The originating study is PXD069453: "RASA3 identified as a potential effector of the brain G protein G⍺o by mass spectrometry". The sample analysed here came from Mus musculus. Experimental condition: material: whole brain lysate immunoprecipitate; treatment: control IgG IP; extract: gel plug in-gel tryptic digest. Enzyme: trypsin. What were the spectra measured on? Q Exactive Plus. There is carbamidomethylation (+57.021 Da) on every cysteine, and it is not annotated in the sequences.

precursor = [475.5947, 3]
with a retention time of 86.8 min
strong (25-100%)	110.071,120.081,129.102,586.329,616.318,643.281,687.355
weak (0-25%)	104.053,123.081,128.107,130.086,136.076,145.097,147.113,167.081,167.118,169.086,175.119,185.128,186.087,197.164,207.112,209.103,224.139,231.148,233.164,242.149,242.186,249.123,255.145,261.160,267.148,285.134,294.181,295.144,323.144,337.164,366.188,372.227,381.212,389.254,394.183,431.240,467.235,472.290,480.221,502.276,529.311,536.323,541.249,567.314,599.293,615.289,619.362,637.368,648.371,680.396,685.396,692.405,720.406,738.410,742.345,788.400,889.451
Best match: KLFFTTANAHFK (firm, 99%)
Modifications: none | Monoisotopic mass: 1423.7612 Da | Precursor error: +0.7 ppm | Share of listed intensity explained: 62% | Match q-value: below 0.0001 | Protein's organism: Mus musculus | Residues the ladder does not order: K1-L2
Interpreted peaks:
- immonium H, 110.07
- immonium F, 120.08
- y1-18, 129.10
- y1-17, 130.09
- y1, 147.11
- AN internal, 186.09
- AH internal, 209.10
- LF-28 internal, 233.16
- b2, 242.19
- FT internal, 249.12
- LF internal, 261.16
- FF-28 internal, 267.15
- HF internal, 285.13
- y2, 294.18
- FF internal, 295.14
- NAH internal, 323.14
- b3-17, 372.23
- b3, 389.25
- ANAH internal, 394.18
- y3, 431.24
- y4, 502.28
- b4, 536.32
- y5-17, 599.29
- y5, 616.32
- b5-18, 619.36
- b5, 637.37
- y6, 687.36
- b6-18, 720.41
- y7, 788.40
- y8, 889.45